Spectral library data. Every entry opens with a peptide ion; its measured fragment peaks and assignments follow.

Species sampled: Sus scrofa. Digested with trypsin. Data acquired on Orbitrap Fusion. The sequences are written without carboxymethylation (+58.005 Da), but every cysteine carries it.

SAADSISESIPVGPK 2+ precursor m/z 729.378
129.103	204	y1-H2O
131.082	121	a2
145.062	53	?
159.077	153	b2
173.129	61	?
173.460	57	?
173.468	96	?
200.141	102	?
201.125	55	?
230.115	57	b3
274.106	54	int ADS
301.190	117	y3
341.186	56	?
345.145	121	b4
396.152	56	?
414.167	85	b5-H2O
432.178	112	b5
459.753	65	?
497.313	495	y5
499.256	59	?
509.244	59	?
517.266	60	?
527.250	79	b6-H2O
539.263	108	?
596.284	582	?
610.398	64	y6
661.356	93	?
695.352	101	?
697.431	182	y7
698.410	69	?
723.329	52	?
723.695	75	?
745.388	52	?
752.377	292	?
774.435	64	?
805.895	117	?
826.476	232	y8
861.466	72	?
864.928	53	?
871.405	61	?
879.429	97	?
907.942	141	?
913.507	999	y9
918.495	343	?
936.454	260	?
955.519	120	?
956.511	87	?
964.965	255	?
976.475	74	?
984.439	77	?
993.473	211	?
994.505	190	?
1021.988	134	?
1026.588	267	y10
1027.528	243	?
1041.452	79	?
1047.541	159	?
1050.491	51	?
1089.560	58	?
1098.475	185	?
1113.628	188	y11
1140.600	72	?
1228.652	146	y12
1274.635	54	?
P(correct): 99%

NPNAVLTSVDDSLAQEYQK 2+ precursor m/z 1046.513
173.481	999	?
204.086	10	?
212.102	44	b2
275.172	10	y2
283.140	25	int PNA
285.156	15	int NAV
291.108	12	?
292.092	16	?
308.135	17	b3-H2O
309.119	22	b3-NH3
326.146	22	b3
369.189	11	a4
379.172	14	b4-H2O
380.156	59	b4-NH3
382.208	29	int PNAV
397.183	103	b4
438.236	39	y3
468.255	31	a5
479.225	71	b5-NH3
495.294	12	int PNAVL
496.252	96	b5
567.275	32	y4
592.308	36	b6-NH3
609.336	49	b6
692.377	12	b7-H2O
693.366	17	?
695.336	33	y5
710.383	24	b7
766.373	46	y6
878.470	15	b9-H2O
879.458	21	y7
966.492	42	y8
989.486	21	y18^2+
1029.481	15	?
1037.507	18	prec-H2O^2+
1081.514	38	y9
1196.544	103	y10
1295.607	61	y11
1382.640	114	y12
1466.678	15	y13-NH3
1483.689	154	y13
1578.762	12	y14-H2O
1596.771	168	y14
1695.841	57	y15
1766.876	37	y16
P(correct): 99%

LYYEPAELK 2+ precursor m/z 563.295
120.080	72	?
129.102	104	y1-H2O
130.086	45	y1-NH3
136.064	37	?
136.075	600	imm. Y
147.113	53	y1
173.497	101	?
175.119	70	?
177.318	27	?
183.113	30	?
185.092	38	?
185.165	25	?
201.123	215	?
229.118	142	?
249.160	912	a2
260.197	72	y2
265.117	54	int YE-CO
277.155	290	b2
288.206	28	?
293.113	58	int YE
298.141	113	int EPA
299.139	65	int YY-CO
327.132	38	int YY
366.065	30	?
367.189	62	?
371.236	24	?
389.243	24	y3
395.198	25	?
411.225	75	int PAEL
425.215	36	?
440.219	35	b3
456.753	44	?
480.098	29	?
487.742	49	?
492.829	26	?
499.254	32	?
509.201	33	?
523.599	24	?
539.317	31	y5-H2O
541.195	31	?
541.799	31	?
555.265	40	?
557.329	665	y5
570.311	90	?
570.817	99	?
590.247	67	?
619.328	27	?
627.826	156	?
639.945	24	?
643.384	56	?
668.360	148	y6-H2O
677.362	264	?
686.373	198	y6
700.410	36	?
703.327	71	?
732.875	57	?
733.375	72	?
739.806	48	?
741.879	56	?
742.392	39	?
810.379	27	?
849.434	999	y7
895.460	96	?
1012.498	160	y8
P(correct): 99%